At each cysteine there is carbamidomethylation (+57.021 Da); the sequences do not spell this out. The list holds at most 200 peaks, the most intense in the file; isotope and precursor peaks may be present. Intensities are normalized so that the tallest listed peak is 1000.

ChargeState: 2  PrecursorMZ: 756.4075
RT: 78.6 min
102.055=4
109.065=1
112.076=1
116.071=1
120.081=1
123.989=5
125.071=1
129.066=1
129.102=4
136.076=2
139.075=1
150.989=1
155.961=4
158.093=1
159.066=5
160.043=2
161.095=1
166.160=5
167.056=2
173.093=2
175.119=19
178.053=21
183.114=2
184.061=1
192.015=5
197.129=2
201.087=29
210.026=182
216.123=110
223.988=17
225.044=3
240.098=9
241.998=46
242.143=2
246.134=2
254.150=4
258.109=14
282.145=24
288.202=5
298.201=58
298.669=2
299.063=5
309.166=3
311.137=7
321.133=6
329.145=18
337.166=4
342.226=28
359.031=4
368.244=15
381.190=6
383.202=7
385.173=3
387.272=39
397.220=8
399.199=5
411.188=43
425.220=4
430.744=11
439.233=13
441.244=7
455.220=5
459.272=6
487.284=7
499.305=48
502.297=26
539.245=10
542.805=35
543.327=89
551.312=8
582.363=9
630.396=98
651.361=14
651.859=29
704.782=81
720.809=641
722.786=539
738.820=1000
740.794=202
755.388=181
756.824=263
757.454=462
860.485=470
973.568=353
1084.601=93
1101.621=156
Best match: (-17.03)-QVAEQLTEKDVIR [0.99]
Mods: cyclisation to pyroglutamate on the N-terminus
Molecular formula: C65H110N18O23
Calculated mass: 1510.7991 Da
Precursor error: +0.9 ppm
Explained intensity: 26%
Bond coverage: 10 of 12
Neutral mass: 1510.800 Da
Order taken from the database: Q1-V2, T7-E8
Peaks accounted for:
mz,ion
175.12,y1
288.20,y2
387.27,y3
502.30,y4
630.40,y5
860.49,y7
430.74,y7 2+
973.57,y8
487.28,y8 2+
1101.62,y9
551.31,y9 2+
651.36,y11 2+
282.15,b3
411.19,b4
539.25,b5
158.09,y1-NH3
1084.60,y9-NH3
542.81,y9-NH3 2+
183.11,a2
254.15,a3
311.14,AEQ-H2O internal
329.15,AEQ internal
102.06,imm(E)

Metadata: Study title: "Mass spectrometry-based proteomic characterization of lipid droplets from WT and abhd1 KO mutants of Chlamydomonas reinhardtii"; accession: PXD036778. In terms of species, the sample is from Chlamydomonas reinhardtii. The sample: material: isolated lipid droplets; treatment: nitrogen starvation; genotype: wild type. Digestion: trypsin. Data acquired on Q Exactive HF.